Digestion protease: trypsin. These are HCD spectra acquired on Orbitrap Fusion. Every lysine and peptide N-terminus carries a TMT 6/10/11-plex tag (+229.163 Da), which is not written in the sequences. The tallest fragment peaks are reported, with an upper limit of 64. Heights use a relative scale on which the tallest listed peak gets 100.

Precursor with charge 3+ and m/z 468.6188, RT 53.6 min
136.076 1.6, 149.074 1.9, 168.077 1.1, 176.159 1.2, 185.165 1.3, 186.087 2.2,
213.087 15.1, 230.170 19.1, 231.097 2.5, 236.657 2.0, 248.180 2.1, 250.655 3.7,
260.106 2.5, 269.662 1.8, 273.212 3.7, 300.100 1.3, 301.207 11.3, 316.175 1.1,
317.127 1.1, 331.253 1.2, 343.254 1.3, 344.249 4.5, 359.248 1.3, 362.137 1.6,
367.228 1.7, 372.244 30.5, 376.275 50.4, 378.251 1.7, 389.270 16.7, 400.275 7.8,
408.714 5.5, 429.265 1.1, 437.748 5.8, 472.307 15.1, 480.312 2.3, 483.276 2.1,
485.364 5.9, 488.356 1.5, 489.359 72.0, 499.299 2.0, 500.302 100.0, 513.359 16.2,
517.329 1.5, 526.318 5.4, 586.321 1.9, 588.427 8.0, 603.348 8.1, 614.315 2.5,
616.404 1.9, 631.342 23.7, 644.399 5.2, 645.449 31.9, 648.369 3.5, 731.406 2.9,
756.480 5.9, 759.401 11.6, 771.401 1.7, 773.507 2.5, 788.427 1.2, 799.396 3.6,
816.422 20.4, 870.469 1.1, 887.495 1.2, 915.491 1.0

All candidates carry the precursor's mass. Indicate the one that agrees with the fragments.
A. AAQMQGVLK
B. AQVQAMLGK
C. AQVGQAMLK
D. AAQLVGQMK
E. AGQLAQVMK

AAQMQGVLK, option A.

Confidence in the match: firm
Fragment ions: {"int. QG": 186.087, "whole tag": 230.170, "int. QM": 260.106, "a1": 273.212, "b1": 301.207, "int. MQG": 317.127, "a2": 344.249, "y1-NH3": 359.248, "b2": 372.244, "y1": 376.275, "a3": 472.307, "b3-NH3": 483.276, "y2": 489.359, "b3": 500.302, "y3": 588.427, "a4": 603.348, "b4-NH3": 614.315, "b4": 631.342, "y4": 645.449, "a5": 731.406, "y5-NH3": 756.480, "b5": 759.401, "y5": 773.507, "a6": 788.427, "b6-NH3": 799.396, "b6": 816.422, "a7": 887.495, "b7": 915.491}